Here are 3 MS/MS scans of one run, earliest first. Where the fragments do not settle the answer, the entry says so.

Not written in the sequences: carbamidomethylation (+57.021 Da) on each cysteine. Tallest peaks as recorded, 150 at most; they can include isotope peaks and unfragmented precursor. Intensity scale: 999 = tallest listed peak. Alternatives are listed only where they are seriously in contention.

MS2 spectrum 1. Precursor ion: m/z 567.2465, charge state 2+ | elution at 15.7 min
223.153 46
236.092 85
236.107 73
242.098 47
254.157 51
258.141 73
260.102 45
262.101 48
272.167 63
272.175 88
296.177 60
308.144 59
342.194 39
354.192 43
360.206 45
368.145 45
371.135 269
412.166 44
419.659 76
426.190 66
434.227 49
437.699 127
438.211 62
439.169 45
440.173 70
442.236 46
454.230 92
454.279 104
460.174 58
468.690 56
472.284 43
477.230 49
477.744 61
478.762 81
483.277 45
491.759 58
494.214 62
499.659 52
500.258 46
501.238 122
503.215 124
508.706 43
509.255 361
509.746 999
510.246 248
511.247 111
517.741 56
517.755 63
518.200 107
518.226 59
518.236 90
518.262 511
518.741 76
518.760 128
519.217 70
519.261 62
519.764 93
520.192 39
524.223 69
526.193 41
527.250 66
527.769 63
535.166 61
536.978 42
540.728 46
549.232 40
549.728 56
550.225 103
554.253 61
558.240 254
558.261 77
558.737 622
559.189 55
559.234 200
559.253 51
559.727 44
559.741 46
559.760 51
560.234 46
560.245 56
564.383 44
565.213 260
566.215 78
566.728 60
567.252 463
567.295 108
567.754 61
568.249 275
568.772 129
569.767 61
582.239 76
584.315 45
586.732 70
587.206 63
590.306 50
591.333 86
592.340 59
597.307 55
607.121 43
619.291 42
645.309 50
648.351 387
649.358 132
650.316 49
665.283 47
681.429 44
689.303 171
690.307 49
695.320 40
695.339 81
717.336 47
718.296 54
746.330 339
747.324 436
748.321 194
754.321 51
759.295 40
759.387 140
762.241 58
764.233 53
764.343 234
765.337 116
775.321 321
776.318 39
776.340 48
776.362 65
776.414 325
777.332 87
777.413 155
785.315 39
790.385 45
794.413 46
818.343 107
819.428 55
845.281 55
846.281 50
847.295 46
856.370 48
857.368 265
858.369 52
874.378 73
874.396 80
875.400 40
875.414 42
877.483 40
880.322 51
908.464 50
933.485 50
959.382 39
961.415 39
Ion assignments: {"272.175": "y(2) +PR", "439.169": "y(3) +S[Phospho]", "689.303": "y(5) +HL", "746.330": "y(6) +G", "874.396": "y(7) +Q", "437.699": "y(7)^2+", "503.215": "y(8)^2+ +M", "260.102": "b(2) +QM", "582.239": "b(5) +QGH", "695.339": "b(6) +L", "959.382": "b(8) +S[Phospho]P", "454.279": "y(4)-H3PO4", "591.333": "y(5)-H3PO4", "296.177": "y(5)-H3PO4^2+", "648.351": "y(6)-H3PO4", "776.414": "y(7)-H3PO4", "856.370": "y(7)-H2O", "857.368": "y(7)-NH3", "454.230": "y(8)-H3PO4^2+", "494.214": "y(8)-H2O^2+", "242.098": "b(2)-H2O", "371.135": "b(3)-NH3", "565.213": "b(5)-NH3", "764.343": "b(7)-H3PO4", "845.281": "b(7)-NH3", "518.262": "precursor-H3PO4^2+", "558.240": "precursor-H2O^2+", "558.737": "precursor-NH3^2+", "518.760": "precursor-H3PO4^2+ 13C", "519.261": "precursor-H3PO4^2+ 13C2", "559.234": "precursor-NH3^2+ 13C", "566.215": "b(5)-NH3 13C", "592.340": "y(5)-H3PO4 13C", "649.358": "y(6)-H3PO4 13C", "690.307": "y(5) 13C", "777.413": "y(7)-H3PO4 13C", "846.281": "b(7)-NH3 13C", "858.369": "y(7)-NH3 13C", "875.400": "y(7) 13C"}
Best candidate: QMQGHLS[Phospho]PR
Match confidence: firm, 99%
Backbone bonds with an ion: 8 of 8 | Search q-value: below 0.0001 | Protein: Uncharacterized protein KIAA0408 (KIAA0408, Q6ZU52) | Taxon: Homo sapiens

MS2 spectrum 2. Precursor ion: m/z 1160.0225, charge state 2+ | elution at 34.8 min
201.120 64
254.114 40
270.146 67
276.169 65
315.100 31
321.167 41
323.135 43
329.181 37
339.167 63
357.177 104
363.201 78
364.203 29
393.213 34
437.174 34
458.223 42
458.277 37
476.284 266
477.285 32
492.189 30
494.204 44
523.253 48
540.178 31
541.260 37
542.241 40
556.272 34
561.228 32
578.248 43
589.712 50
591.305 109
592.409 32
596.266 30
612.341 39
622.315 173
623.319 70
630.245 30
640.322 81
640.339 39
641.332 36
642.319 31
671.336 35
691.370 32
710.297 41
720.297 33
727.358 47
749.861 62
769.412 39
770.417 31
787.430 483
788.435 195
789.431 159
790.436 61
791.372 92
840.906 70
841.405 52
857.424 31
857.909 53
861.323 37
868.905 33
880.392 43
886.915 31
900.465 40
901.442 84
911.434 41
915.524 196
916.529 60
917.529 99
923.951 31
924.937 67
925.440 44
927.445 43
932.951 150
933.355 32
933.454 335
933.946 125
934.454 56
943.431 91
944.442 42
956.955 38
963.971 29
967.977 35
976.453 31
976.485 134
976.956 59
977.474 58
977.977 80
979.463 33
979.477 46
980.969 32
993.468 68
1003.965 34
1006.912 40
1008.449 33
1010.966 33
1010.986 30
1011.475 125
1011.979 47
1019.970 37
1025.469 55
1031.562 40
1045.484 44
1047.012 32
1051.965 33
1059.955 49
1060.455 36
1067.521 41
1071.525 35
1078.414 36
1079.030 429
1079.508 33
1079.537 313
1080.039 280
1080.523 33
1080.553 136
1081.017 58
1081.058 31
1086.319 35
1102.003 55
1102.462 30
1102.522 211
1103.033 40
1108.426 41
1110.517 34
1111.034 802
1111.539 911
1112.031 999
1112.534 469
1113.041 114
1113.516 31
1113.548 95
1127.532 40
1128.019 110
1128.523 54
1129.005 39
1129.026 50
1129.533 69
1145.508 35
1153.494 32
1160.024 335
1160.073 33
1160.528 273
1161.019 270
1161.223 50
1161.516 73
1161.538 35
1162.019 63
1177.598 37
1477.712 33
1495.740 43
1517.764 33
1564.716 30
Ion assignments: {"276.169": "y(2) +TR", "363.201": "y(3) +S", "476.284": "y(4) +L", "591.305": "y(5) +D", "787.430": "y(7) +PV", "915.524": "y(8) +K", "1177.598": "y(10) +M[Oxidation]D", "791.372": "y(14)^2+", "840.906": "y(15)^2+ +V", "932.951": "y(17)^2+ +PS", "1059.955": "y(19)^2+ +SS[Phospho]", "201.120": "b(2) +SI", "458.277": "y(4)-H2O", "769.412": "y(7)-H2O", "1477.712": "y(13)-NH3", "1564.716": "y(14)-NH3", "923.951": "y(17)-H2O^2+", "1010.966": "y(19)-H3PO4^2+", "1067.521": "y(20)-H3PO4^2+", "270.146": "b(3)-H2O", "357.177": "b(4)-H3PO4", "541.260": "b(6)-H3PO4", "640.322": "b(7)-H3PO4", "720.297": "b(7)-H2O", "727.358": "b(8)-H3PO4", "943.431": "b(10)-H3PO4", "1111.034": "precursor-H3PO4^2+", "1128.019": "precursor-CH4SO^2+", "1160.024": "precursor^2+", "458.223": "int. PSVSS", "364.203": "y(3) 13C", "477.285": "y(4) 13C", "770.417": "y(7)-H2O 13C", "788.435": "y(7) 13C", "841.405": "y(15)^2+ 13C", "916.529": "y(8) 13C", "944.442": "b(10)-H3PO4 13C", "1060.455": "y(19)^2+ 13C", "1111.539": "precursor-H3PO4^2+ 13C", "1112.031": "precursor-H3PO4^2+ 13C2", "1112.534": "precursor-H3PO4^2+ 13C3", "1128.523": "precursor-CH4SO^2+ 13C", "1129.026": "precursor-CH4SO^2+ 13C2", "1129.533": "precursor-CH4SO^2+ 13C3", "1160.528": "precursor^2+ 13C"}
Best candidate: SISS[Phospho]PSVSSETM[Oxidation]DKPVDLSTR
Match confidence: fair, 80%
Next best: SIS[Phospho]SPSVSSETM[Oxidation]DKPVDLSTR - speculative, 15%
These differ only in where the modification sits.
Protein: E3 SUMO-protein ligase RanBP2 (RANBP2, P49792) | Taxon: Homo sapiens

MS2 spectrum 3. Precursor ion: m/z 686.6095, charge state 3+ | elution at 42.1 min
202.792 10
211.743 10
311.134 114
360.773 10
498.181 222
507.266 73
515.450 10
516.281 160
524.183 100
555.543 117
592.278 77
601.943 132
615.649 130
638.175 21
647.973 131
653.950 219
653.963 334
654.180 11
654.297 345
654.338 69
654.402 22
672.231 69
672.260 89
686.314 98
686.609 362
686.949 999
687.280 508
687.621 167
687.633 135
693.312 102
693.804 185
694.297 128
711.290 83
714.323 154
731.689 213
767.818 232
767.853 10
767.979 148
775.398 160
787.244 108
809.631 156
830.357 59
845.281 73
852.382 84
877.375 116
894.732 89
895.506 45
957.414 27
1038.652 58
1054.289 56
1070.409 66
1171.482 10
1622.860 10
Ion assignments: {"672.231": "y(6)", "787.244": "y(7) +D", "498.181": "y(9)^2+ +AH", "711.290": "y(13)^2+", "767.818": "y(14)^2+ +L", "524.183": "b(5)", "693.804": "b(13)^2+", "653.963": "precursor-H3PO4^3+", "686.609": "precursor^3+", "654.297": "precursor-H3PO4^3+ 13C"}
Best candidate: [Gln->pyro-Glu]-QSGMHLTLPDAHDADS[Phospho]GSR
Match confidence: tentative, 45%
Next best: [Gln->pyro-Glu]-QSGMHLTLPDAHDADSGS[Phospho]R - speculative, 10%; other - tentative, 45%
These differ only in where the modification sits.

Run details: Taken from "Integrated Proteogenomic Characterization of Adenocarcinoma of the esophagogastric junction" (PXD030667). Sample: Homo sapiens. The protease used was trypsin. MS/MS acquired on autoflex.